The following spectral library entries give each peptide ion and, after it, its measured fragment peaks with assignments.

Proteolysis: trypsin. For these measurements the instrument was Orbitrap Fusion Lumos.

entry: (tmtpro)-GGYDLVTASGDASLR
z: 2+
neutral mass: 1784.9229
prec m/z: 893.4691
#ProductMz	Height	Annotation
175.119	107	y1
226.822	388
230.170	23
232.177	56
233.180	66
271.176	25	y2-NH3
305.215	46	intact tag
342.380	21
358.208	43	y3-NH3
362.235	77	b1
366.076	21
375.234	39	y3
418.297	24
419.258	49	b2
428.259	26	y4-H2O
446.272	742	y4
455.252	40
496.772	47
505.779	45
532.290	24
533.324	53
537.203	21
544.274	32	y5-NH3
554.325	43	a3
582.321	61	b3
618.319	34	y6
646.409	32
696.347	22
697.348	388	b4
705.350	65	y7
745.359	32
776.386	88	y8
810.433	233	b5
829.443	35
861.444	28
872.458	27
877.436	209	y9
878.460	33
884.464	101	precursor-H2O²⁺
909.500	226	b6
976.511	95	y10
992.531	28	b7-H2O
1010.547	80	b7
1081.591	27	b8
1089.590	543	y11
1156.102	22
1204.620	101	y12
1340.668	133	b11
1367.677	30	y13
1424.687	66	y14
1481.718	60
1511.768	27
1553.750	73
1554.771	92
1556.751	25
1581.759	26
1582.776	31
1593.823	21	b14-H2O
1607.786	105
1608.770	157
1611.795	65
1624.793	500
1625.796	1000
1629.803	438
$$$$
Certainty: near certain

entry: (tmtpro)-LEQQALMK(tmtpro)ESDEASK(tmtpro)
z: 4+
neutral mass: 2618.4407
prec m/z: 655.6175
#ProductMz	Height	Annotation
214.097	951
217.133	74
226.813	58
226.829	64
230.170	61
241.108	65
245.128	75
252.076	177
269.103	57
305.213	73	intact tag
309.098	58
312.074	105
338.204	66
342.155	97
345.184	86
353.124	169
354.190	53
370.150	138
388.287	68
402.232	57
409.213	80
418.298	106	b1
421.758	182
437.751	63
451.320	605	y1
452.251	60
483.738	56
509.271	77
538.351	85	y2
547.340	101	b2
564.404	235
597.325	51
597.822	55
598.387	271
606.330	960	y11³⁺
606.831	1000
623.359	102
675.398	72	b3
695.446	59
707.370	53
710.333	32
745.458	89
761.342	22
771.432	23
779.352	28
782.478	37
816.939	62	y9²⁺
835.429	144
842.509	548
873.395	45
873.987	31
874.496	66	b5
897.504	46
902.478	70
903.473	103
904.479	137
998.562	623
1033.498	32
1050.518	150
1051.517	198	y7-H2O
1054.523	102
1056.535	72
1057.532	80
1251.567	26
$$$$
Certainty: near certain

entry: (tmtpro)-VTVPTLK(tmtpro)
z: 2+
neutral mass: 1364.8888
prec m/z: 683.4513
#ProductMz	Height	Annotation
226.815	1000
226.831	480
227.101	70
230.170	59
232.177	121
233.180	175
243.408	76
274.186	54
305.214	395	intact tag
312.154	55
323.226	379
356.145	130
374.167	80
376.287	125	a1
388.287	326
391.192	75
398.131	52
403.279	113
404.282	306	b1
420.241	384
434.257	85
451.319	469	y1
461.305	163
477.071	76
489.336	96
504.322	117
505.330	439	b2
508.340	433
533.324	284
564.404	115	y2
570.240	108
576.403	163	a3
586.387	110	b3-H2O
590.346	340
598.343	141
604.399	442	b3
605.325	123
633.862	207
637.384	305
646.422	169
702.390	86
704.391	175
718.402	165
745.446	84
746.441	196
747.512	61
761.503	267
762.503	966	y4
802.494	89	b5
817.477	98
861.567	66	y5
915.583	78	b6
926.439	64
960.508	95
962.621	147	y6
1105.574	84
1203.758	141
1204.608	210
1204.760	324
1205.759	376
1209.619	82
1209.775	87
1212.243	63
1266.702	61
$$$$
Certainty: very likely

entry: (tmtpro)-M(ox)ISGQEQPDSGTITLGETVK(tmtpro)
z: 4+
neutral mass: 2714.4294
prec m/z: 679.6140
#ProductMz	Height	Annotation
213.087	59	int PD
226.822	497
233.179	50
240.097	73	int QE-H2O
241.081	55
258.108	48	int QE
270.107	48	int GET-H2O
283.170	36
288.118	36	int GET
298.103	63
300.118	74	int PDS
305.214	64	intact tag
317.681	68
326.685	212
346.191	35
355.197	62
363.710	41
365.113	46
373.207	36	int GTIT
388.287	56
426.162	37
440.176	135
450.318	93
451.320	1000	y1
452.250	224	b1
458.186	80	int PDSGT
483.748	190
501.338	35	b2-CH4SO
512.146	65
525.267	33
548.372	145
550.388	419	y2
553.260	74
565.334	286	b2
571.269	56	int PDSGTI
588.365	48	b3-CH4SO
636.298	70
645.390	50	b4-CH4SO
651.436	250	y3
652.365	311	b3
654.309	107
661.420	64
709.387	144	b4
716.461	140
736.430	37
737.433	55
738.437	74
745.202	33
749.384	43
767.389	37
780.478	77	y4
811.450	52	y13²⁺
819.489	93	y5-H2O
837.438	120	b5
837.503	155	y5
902.490	39	b6-CH4SO
938.519	42
940.030	33
941.036	35
950.581	36	y6
966.482	167	b6
1030.542	110	b7-CH4SO
1051.629	76	y7
1094.544	290	b7
$$$$
Certainty: near certain